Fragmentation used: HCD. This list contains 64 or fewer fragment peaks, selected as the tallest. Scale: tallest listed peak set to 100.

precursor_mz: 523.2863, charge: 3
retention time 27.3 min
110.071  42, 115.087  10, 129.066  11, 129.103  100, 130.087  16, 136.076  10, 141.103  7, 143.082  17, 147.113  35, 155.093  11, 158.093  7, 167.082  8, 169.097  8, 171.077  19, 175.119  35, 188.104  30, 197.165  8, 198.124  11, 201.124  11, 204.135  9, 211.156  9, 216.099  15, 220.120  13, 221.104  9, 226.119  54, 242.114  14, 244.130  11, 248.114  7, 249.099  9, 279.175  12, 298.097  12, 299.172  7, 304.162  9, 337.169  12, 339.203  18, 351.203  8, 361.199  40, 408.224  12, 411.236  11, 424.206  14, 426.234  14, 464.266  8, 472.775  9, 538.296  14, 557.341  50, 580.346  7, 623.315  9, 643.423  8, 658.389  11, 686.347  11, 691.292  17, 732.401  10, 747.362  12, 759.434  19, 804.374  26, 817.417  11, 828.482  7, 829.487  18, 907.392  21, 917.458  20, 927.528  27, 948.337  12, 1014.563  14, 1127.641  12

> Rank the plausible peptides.
NTPQLSPATTPANKK, 99%

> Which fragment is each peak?
147.11 [y(1)+], 557.34 [y(5)+], 279.18 [y(5)++], 658.39 [y(6)+], 759.43 [y(7)+], 927.53 [y(9)+], 464.27 [y(9)++], 1014.56 [y(10)+], 1127.64 [y(11)+], 216.10 [b(2)+], 129.10 [y(1)-H2O+], 130.09 [y(1)-NH3+], 623.32 [b(6)-H2O+], 188.10 [a(2)+], 339.20 [internal-PQL], 411.24 [internal-PANK], 426.23 [internal-PQLS]

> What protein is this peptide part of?
GTPase-activating protein and VPS9 domain-containing protein 1 (GAPVD1, Q14C86), residues 461 to 475.

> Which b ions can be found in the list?
b2.

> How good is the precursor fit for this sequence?
The calculated m/z comes out at 523.2861, for an error of +0.3 ppm.

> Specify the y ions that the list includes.
y1, y5, y6, y7, y9, y10 and y11.